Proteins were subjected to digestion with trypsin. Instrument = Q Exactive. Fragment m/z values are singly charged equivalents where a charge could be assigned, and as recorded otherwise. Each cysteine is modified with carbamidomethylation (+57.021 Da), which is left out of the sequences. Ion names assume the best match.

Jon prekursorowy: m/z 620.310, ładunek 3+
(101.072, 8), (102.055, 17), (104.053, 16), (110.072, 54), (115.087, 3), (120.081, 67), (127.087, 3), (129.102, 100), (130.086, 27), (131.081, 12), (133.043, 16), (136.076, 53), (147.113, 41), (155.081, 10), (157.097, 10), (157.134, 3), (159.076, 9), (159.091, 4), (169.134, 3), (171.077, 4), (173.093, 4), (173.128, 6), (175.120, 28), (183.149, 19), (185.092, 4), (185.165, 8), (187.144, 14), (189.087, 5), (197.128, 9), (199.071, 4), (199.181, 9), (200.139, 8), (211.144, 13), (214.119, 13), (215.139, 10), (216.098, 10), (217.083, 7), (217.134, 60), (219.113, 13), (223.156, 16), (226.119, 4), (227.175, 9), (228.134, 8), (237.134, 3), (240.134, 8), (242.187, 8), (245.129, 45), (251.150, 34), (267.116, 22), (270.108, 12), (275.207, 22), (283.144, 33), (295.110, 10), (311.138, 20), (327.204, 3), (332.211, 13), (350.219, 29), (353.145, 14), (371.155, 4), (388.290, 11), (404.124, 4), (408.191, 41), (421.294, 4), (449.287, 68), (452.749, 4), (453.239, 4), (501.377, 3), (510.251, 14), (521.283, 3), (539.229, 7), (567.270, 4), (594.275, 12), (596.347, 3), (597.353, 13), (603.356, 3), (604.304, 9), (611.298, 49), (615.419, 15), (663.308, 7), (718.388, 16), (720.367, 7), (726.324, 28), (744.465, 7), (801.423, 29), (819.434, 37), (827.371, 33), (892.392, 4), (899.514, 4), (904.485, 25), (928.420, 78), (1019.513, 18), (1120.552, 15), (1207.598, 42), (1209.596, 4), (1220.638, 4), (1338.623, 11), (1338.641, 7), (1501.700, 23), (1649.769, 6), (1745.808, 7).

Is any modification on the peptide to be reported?
The answer is no.

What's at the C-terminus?
It is lysine (K).

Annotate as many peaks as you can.
| m/z | ion |
|---|---|
| 147.113 | y1 |
| 275.207 | y2 |
| 388.290 | y3 |
| 501.377 | y4 |
| 615.419 | y5 |
| 744.465 | y6 |
| 904.485 | y7 |
| 452.749 | y7(2+) |
| 1019.513 | y8 |
| 1120.552 | y9 |
| 1207.598 | y10 |
| 604.304 | y10(2+) |
| 1338.641 | y11 |
| 1501.700 | y12 |
| 1745.808 | y14 |
| 211.144 | b2 |
| 521.283 | b4 |
| 129.102 | y1-H2O |
| 130.086 | y1-NH3 |
| 183.149 | a2 |
| 404.124 | internal CEN |
| 408.191 | internal PFY |
| 539.229 | internal PFYM |
| 102.055 | imm E |
| 104.053 | imm M |
| 120.081 | imm F |
| 133.043 | imm C(cam) |
| 136.076 | imm Y |

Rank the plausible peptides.
IPFYMSTDCENLLKK
Reliability: almost certain
Could also be: n/a

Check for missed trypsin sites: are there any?
The sequence shows 1: after K14.

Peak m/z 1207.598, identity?
Ion y10 is the peak at m/z 1207.598: the last 10 residues (STDCENLLKK), charge 1+.